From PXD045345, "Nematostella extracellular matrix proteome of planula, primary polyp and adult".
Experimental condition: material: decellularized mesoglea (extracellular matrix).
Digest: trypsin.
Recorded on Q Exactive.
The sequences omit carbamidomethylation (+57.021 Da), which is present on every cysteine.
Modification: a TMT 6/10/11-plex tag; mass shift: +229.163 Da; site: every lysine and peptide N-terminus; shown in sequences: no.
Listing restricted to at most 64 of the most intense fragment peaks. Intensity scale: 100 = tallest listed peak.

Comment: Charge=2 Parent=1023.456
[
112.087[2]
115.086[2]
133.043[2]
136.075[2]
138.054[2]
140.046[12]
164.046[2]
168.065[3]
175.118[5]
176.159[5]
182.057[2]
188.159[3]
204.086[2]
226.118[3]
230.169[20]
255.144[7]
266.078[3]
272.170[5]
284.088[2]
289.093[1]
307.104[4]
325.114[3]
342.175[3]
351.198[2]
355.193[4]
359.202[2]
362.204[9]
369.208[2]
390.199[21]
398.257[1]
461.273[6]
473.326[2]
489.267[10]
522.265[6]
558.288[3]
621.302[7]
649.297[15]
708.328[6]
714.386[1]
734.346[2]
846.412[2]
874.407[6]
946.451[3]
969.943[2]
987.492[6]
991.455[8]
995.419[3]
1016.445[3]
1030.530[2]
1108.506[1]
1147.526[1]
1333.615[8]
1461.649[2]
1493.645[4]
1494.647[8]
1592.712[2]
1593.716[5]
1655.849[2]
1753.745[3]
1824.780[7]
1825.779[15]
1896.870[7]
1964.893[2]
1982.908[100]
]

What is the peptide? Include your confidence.
CVCPQICTM(ox)EYSPR 0.99

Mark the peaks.
112.087 immonium R-NH3, 133.043 immonium C(cam), 136.075 immonium Y, 175.118 y1, 230.169 tag ion, 255.144 y2-NH3, 272.170 y2, 342.175 y3-NH3, 359.202 y3, 362.204 a1, 390.199 b1, 461.273 a2, 489.267 b2, 522.265 y4, 621.302 a3, 649.297 b3, 734.346 y6-CH4SO, 846.412 a5, 874.407 b5, 987.492 b6, 991.455 precursor-CH4SO++, 995.419 y8-CH4SO, 1108.506 y9-CH4SO, 1147.526 b7, 1333.615 y11-CH4SO, 1493.645 y12-CH4SO, 1592.712 y13-CH4SO

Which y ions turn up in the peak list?
y1, y2, y3 and y4.

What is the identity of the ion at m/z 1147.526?
Ion: b7. m/z: 1147.526. Corresponds to the first 7 residues (CVCPQIC), charge 1+.

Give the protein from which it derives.
Kazal-like domain-containing protein (NEMVEDRAFT_v1g2890, A7S1Y7), residues 99 to 112 (shared; other genes: 1).